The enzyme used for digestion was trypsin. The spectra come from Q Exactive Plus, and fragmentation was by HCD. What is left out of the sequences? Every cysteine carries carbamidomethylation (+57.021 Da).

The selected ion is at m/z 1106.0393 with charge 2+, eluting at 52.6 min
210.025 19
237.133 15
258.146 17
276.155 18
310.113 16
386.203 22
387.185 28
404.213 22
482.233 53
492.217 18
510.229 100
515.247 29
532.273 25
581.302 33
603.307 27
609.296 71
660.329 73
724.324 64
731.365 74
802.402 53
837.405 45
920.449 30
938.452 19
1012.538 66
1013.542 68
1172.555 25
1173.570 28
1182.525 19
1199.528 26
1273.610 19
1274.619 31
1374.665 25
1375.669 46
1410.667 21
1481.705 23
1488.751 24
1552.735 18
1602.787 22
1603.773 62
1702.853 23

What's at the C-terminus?
Lysine, symbol K.

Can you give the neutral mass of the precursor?
2210.064 Da, calculated as (m/z − 1.00728) × 2.

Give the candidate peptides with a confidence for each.
VTGDHVDLTTCPLAAGAQQEK (confidence 99%)

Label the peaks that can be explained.
276.155: y2 | 404.213: y3 | 532.273: y4 | 603.307: y5 | 660.329: y6 | 731.365: y7 | 802.402: y8 | 1012.538: y10 | 1172.555: y11 | 1273.610: y12 | 1374.665: y13 | 1602.787: y15 | 258.146: b3 | 510.229: b5 | 609.296: b6 | 724.324: b7 | 837.405: b8 | 938.452: b9 | 1199.528: b11 | 386.203: y3-18 | 387.185: y3-17 | 515.247: y4-17 | 492.217: b5-18 | 920.449: b9-18 | 482.233: a5 | 581.302: a6 | 237.133: internal-HV | 310.113: internal-GDH | 1013.542: y10 M+1

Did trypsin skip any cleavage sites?
None were missed.

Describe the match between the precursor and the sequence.
Theoretical m/z 1106.0391; mass error +0.1 ppm.

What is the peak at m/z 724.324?
The peak at m/z 724.324 is b7: the first 7 residues (VTGDHVD), charge 1+.